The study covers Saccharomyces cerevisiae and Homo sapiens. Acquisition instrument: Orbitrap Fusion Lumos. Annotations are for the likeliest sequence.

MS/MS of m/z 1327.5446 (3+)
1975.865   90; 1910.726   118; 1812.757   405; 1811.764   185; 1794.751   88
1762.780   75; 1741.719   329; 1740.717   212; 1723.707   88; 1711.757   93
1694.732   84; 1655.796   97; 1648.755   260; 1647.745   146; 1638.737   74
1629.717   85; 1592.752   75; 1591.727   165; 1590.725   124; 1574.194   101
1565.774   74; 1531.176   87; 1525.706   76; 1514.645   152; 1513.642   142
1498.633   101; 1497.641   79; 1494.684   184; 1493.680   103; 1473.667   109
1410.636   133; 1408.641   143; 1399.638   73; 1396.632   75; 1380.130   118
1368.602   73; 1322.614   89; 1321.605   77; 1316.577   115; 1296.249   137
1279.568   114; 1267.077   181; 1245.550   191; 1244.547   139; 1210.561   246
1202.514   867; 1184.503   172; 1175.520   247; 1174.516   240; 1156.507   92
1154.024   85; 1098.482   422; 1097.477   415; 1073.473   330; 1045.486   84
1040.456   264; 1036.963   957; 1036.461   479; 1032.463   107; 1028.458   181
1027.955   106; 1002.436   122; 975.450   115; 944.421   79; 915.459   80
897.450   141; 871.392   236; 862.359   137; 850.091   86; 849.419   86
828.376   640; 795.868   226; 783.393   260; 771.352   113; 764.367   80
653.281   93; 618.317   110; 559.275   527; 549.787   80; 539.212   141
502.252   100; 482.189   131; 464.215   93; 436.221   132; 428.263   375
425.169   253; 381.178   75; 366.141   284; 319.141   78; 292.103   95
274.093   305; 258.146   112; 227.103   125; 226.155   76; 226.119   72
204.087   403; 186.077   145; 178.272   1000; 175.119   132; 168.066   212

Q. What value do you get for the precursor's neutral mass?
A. The value is 3979.612 Da, the product of (m/z − 1.00728) and 3.

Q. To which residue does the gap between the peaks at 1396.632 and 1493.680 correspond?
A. The gap equals 97.048 and corresponds to proline (P), which has a residue mass of 97.053.

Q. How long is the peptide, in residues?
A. 40 residues in total.

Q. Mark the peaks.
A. y2-H2O 258.146, int DAPP 381.178, int PPDD 425.169, int PPDDG 482.189, y4 502.252, int PDGPDG 539.212, y5 559.275, y7 771.352, y16^2 795.868, y8 828.376, b9 871.392, b10 1002.436, y21-NH3^2 1027.955, y21-NH3^2 13C 1028.458, y21^2 1036.461, y21^2 13C 1036.963, y10 1040.456, a11 1045.486, b11 1073.473, y11 1097.477, y11 13C 1098.482, a12 1174.516, a12 13C 1175.520, b12-H2O 1184.503, b12 1202.514, y12 1210.561, y13-H2O 1321.605, y13-H2O 13C 1322.614, y14 1396.632, y15 1493.680, y15 13C 1494.684, b15-H3PO4 1497.641, b15-H3PO4 13C 1498.633, y16 1590.725, y16 13C 1591.727, y16 13C2 1592.752, y17 1647.745, y17 13C 1648.755, b18-H3PO4 1740.717, b18-H3PO4 13C 1741.719, y18 1762.780, b19-H3PO4 1811.764

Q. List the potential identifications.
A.
#1 EELRGGGGDMAEPS[Phospho]EAGDAPPDDGPPGELGPDGPDGPEEK [99%]

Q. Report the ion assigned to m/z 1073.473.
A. It is b11 at m/z 1073.473: the first 11 residues (EELRGGGGDMA), charge 1+.